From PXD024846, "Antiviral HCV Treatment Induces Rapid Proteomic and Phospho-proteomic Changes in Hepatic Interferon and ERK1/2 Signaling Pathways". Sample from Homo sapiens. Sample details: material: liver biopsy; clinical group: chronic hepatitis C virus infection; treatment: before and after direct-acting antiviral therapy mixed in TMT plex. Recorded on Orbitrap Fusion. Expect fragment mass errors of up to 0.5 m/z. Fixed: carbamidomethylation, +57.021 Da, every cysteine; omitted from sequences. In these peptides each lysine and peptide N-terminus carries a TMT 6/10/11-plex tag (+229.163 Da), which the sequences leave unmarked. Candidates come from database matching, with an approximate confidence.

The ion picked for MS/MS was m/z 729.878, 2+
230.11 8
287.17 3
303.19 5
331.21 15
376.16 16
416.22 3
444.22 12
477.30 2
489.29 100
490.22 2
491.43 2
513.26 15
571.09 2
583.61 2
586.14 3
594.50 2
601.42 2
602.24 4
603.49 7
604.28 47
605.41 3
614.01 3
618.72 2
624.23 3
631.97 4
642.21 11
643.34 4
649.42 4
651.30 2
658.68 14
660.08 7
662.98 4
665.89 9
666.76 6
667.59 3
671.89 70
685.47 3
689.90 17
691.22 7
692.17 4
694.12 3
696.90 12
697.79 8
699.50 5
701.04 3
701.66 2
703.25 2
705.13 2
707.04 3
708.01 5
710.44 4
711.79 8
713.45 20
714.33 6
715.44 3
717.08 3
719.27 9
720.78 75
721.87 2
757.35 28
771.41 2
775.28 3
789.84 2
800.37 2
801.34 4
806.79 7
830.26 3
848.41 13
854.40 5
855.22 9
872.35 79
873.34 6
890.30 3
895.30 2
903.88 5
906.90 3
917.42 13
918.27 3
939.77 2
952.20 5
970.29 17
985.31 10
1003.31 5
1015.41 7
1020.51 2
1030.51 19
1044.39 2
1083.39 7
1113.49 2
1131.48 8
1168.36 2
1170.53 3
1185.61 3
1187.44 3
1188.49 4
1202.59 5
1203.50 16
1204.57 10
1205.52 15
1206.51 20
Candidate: TLS(+79.97)EDDLK
Confidence: 99%
Chemical formula: C54[13C]8H106N11[15N]2O24P; Theoretical neutral mass: 1457.7420 Da; Source protein: Myosin light chain kinase, smooth muscle (MYLK, Q15746); Location: 909-916; Observed mass: 1457.741 Da; Order not fixed by the main ion series: none
Fragment ions:
* 376.16 = y1
* 489.29 = y2
* 604.28 = y3
* 719.27 = y4
* 848.41 = y5
* 1015.41 = y6
* 331.21 = b1
* 444.22 = b2
* 855.22 = b5
* 970.29 = b6
* 1083.39 = b7
* 917.42 = y6-H3PO4
* 1030.51 = y7-H3PO4
* 513.26 = b3-H3PO4
* 642.21 = b4-H3PO4
* 757.35 = b5-H3PO4
* 872.35 = b6-H3PO4
* 985.31 = b7-H3PO4
* 303.19 = a1
* 416.22 = a2
* 720.78 = precursor-H2O^2
* 490.22 = y2 iso1
* 605.41 = y3 iso1
* 643.34 = b4-H3PO4 iso1
* 873.34 = b6-H3PO4 iso1
* 918.27 = y6-H3PO4 iso1